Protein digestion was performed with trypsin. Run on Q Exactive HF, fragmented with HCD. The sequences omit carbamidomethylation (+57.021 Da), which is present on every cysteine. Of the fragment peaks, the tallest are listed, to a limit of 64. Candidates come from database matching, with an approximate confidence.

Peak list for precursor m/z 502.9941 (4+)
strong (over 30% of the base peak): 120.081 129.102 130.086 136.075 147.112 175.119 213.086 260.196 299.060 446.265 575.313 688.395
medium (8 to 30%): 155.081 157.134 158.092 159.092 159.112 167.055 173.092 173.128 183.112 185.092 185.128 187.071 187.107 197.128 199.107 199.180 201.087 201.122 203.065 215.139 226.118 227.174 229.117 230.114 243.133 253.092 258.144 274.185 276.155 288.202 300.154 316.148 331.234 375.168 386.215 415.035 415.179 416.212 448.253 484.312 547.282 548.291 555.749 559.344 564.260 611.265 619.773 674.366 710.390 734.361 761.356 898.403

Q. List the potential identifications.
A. KMN[Deamidated]GTLDHPDQPDLDAIK
How sure: high, 95%

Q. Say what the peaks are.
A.
mz,ion
129.102,y1-H2O
130.086,y1-NH3
147.112,y1
260.196,y2
300.154,LDA internal
331.234,y3
375.168,b3
386.215,y7++
415.179,DLDA internal
446.265,y4
547.282,y10-H2O++
555.749,b10++
559.344,y5
611.265,b11-NH3++
619.773,b11++
674.366,y6
761.356,b7
898.403,b8

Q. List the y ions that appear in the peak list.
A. y1, y2, y3, y4, y5, y6 and y7.